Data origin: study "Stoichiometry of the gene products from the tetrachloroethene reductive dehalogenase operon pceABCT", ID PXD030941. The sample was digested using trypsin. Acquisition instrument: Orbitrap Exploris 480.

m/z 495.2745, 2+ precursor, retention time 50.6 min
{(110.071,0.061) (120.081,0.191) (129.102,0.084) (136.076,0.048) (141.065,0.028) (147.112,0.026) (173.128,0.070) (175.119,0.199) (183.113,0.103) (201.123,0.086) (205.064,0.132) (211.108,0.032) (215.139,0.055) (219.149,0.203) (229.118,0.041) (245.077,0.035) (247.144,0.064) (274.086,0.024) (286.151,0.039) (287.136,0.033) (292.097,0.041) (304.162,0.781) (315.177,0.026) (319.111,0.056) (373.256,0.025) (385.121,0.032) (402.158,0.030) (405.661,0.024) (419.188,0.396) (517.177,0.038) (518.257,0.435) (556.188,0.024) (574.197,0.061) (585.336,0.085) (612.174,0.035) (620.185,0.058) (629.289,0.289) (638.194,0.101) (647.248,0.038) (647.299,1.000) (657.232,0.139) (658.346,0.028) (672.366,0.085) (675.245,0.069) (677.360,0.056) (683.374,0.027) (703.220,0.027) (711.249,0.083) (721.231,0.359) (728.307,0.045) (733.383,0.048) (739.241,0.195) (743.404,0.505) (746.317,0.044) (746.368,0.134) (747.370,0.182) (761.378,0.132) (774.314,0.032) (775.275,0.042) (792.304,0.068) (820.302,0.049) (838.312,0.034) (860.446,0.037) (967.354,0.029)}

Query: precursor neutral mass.
Computed: 988.534 Da. Method: (m/z − 1.00728) × 2.

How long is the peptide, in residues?
Its length is 9 residues.

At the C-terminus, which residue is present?
The residue is arginine (R).

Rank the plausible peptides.
1. FVASPDVVR [95%]

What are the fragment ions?
743.404 is y7; 219.149 is a2; 175.119 is y1; 120.081 is immonium F; 672.366 is y6; 585.336 is y5; 247.144 is b2; 373.256 is y3